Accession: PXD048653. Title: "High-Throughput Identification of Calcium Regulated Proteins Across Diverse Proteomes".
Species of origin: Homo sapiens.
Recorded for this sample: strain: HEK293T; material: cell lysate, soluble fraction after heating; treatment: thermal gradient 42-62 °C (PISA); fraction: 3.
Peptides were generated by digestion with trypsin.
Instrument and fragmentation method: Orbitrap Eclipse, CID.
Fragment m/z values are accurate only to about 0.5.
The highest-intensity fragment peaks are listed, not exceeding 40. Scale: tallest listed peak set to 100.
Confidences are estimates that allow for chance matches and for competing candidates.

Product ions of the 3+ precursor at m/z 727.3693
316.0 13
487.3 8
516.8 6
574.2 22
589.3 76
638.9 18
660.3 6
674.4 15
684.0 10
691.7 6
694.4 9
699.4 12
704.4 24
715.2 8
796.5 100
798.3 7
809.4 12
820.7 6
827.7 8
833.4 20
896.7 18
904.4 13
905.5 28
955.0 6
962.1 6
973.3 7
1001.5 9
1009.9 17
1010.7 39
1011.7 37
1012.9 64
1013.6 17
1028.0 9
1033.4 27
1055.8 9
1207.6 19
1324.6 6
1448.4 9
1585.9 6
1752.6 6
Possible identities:
- (tmtpro)-RLAAQESSEAEDMSVPR, probability 99%
Modifications: a TMTpro tag on the N-terminus | Formula: C83[13C]7H151N25[15N]2O33S | Monoisotopic mass: 2179.0864 Da | Precursor error: -0.1 ppm | Share of listed intensity explained: 56% | Bond coverage: 8 of 16 | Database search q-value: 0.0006 | Order not fixed by the main ion series: R1-E6, M13-S14, P16-R17
Identified fragments:
316.0 13 none
487.3 8 b(6)²⁺
516.8 6 none
574.2 22 b(2) or b(8)²⁺
589.3 76 y(5)
638.9 18 b(9)²⁺
660.3 6 none
674.4 15 b(10)²⁺
684.0 10 none
691.7 6 none
694.4 9 none
699.4 12 b(4)-NH3
704.4 24 y(6)
715.2 8 none
796.5 100 b(12)²⁺
798.3 7 none
809.4 12 none
820.7 6 none
827.7 8 none
833.4 20 y(7)
896.7 18 b(14)-H2O²⁺
904.4 13 y(8)
905.5 28 b(14)²⁺
955.0 6 b(15)²⁺
962.1 6 none
973.3 7 b(6)
1001.5 9 none
1009.9 17 none
1010.7 39 none
1011.7 37 none
1012.9 64 none
1013.6 17 none
1028.0 9 none
1033.4 27 y(9)
1055.8 9 none
1207.6 19 y(11)
1324.6 6 none
1448.4 9 none
1585.9 6 none
1752.6 6 none